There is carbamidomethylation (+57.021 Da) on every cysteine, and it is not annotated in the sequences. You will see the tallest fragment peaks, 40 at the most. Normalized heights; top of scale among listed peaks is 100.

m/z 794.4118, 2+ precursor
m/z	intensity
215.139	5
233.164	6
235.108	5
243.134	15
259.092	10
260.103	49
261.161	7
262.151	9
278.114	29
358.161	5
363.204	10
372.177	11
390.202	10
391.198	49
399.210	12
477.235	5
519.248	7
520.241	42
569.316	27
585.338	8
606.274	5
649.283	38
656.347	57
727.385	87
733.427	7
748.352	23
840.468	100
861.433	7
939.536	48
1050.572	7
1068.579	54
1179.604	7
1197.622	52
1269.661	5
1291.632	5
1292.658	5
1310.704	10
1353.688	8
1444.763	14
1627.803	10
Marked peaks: 262.15 y2 | 399.21 y3 | 569.32 y5 | 656.35 y6 | 727.39 y7 | 840.47 y8 | 939.54 y9 | 1068.58 y10 | 1197.62 y11 | 1310.70 y12 | 278.11 b2 | 391.20 b3 | 520.24 b4 | 649.28 b5 | 748.35 b6 | 861.43 b7 | 1050.57 y10-H2O | 1179.60 y11-H2O | 260.10 b2-H2O | 363.20 a3 | 215.14 LE-CO internal | 233.16 FL-CO internal | 243.13 LE internal | 259.09 EE internal | 261.16 FL internal | 358.16 EEV internal | 372.18 LEE internal | 390.20 FLE internal | 519.25 FLEE internal
Best match: (+43.01)-SFLEEVLASGLHSR - 0.99
Chemical formula: C69H110N20O23 | Theoretical neutral mass: 1586.8053 Da | Precursor mass error: +2.4 ppm | Explained intensity: 91% | Protein: Vacuolar protein sorting-associated protein 45 (VPS45, Q9NRW7) | Protein positions: 542-555 | Precursor neutral mass: 1586.809 Da | Order not shown by the fragments: S1-F2, G10-L11, S13-R14

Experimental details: Organism: Homo sapiens. Human cell lysate tryptic digest; online SCX (homemade column, salt steps 5–500 mM plus flow-through) to trap to 50 cm EASY-Spray C18 RP UHPLC, or 1D RP gradients 45–600 min; Q Exactive DDA. Conditions of this sample: run type: fraction series; material: cell lysate tryptic digest; method: 2D SCX-RP UHPLC-MS/MS, short gradients; fraction: SCX 20 mM salt step. Proteolysis was carried out with trypsin. Fragmentation by HCD.